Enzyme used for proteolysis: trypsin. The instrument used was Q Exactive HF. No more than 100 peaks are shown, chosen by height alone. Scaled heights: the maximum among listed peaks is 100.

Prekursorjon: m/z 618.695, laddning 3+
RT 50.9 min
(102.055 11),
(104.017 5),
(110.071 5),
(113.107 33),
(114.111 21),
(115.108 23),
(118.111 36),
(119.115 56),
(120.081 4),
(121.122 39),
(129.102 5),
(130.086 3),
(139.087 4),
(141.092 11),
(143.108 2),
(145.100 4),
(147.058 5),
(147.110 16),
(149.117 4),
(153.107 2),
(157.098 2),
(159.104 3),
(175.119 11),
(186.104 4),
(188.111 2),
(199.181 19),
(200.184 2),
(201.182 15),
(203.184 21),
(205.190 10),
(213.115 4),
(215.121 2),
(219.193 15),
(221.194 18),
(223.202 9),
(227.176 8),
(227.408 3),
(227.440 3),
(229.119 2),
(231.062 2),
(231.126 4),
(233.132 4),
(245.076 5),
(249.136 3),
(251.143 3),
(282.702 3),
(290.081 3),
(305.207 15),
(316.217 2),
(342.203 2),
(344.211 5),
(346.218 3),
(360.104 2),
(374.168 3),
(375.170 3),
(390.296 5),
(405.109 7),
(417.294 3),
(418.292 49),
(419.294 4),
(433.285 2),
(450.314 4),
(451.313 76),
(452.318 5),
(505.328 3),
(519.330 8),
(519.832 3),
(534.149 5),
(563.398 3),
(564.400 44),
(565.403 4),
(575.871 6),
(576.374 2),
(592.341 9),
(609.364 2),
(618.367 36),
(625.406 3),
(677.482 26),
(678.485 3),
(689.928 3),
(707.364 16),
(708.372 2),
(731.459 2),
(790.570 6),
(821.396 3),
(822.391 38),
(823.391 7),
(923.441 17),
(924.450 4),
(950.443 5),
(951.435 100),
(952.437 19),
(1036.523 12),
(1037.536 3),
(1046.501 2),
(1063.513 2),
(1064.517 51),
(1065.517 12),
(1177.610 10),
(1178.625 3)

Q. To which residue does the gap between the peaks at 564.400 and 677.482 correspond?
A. Gap 113.082: leucine or isoleucine (L/I), residue mass 113.084.

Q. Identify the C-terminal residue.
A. Lysine, K.

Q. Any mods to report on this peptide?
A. Yes, specifically an iTRAQ 8-plex tag on the N-terminus, propionamide on C2 and an iTRAQ 8-plex tag on K10.

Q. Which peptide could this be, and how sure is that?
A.
- [iTRAQ8plex]-IC[Propionamide]DDELILIK[iTRAQ8plex], highly likely

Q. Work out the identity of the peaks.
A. 451.313 -> y1; 564.400 -> y2; 282.702 -> y2²⁺; 677.482 -> y3; 790.570 -> y4; 418.292 -> b1; 592.341 -> b2; 707.364 -> b3; 822.391 -> b4; 951.435 -> b5; 1064.517 -> b6; 1177.610 -> b7; 1046.501 -> b6-H2O; 390.296 -> a1; 923.441 -> a5; 1036.523 -> a6; 199.181 -> LI-CO internal; 227.176 -> LI internal; 245.076 -> DE internal; 290.081 -> C[Propionamide]D internal; 360.104 -> DDE internal; 534.149 -> C[Propionamide]DDE internal; 102.055 -> Imm-E; 113.107 -> reporter ion; 114.111 -> reporter ion; 115.108 -> reporter ion; 118.111 -> reporter ion; 119.115 -> reporter ion; 121.122 -> reporter ion; 200.184 -> LI-CO internal isotope; 419.294 -> b1 isotope; 452.318 -> y1 isotope; 565.403 -> y2 isotope; 678.485 -> y3 isotope; 708.372 -> b3 isotope; 823.391 -> b4 isotope; 924.450 -> a5 isotope; 952.437 -> b5 isotope; 1065.517 -> b6 isotope

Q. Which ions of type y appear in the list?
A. y1, y2, y3 and y4.

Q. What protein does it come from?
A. T-complex protein 1 subunit alpha (TCP1, A0A452EVX4), residues 356 to 365 (shared; other genes: 1).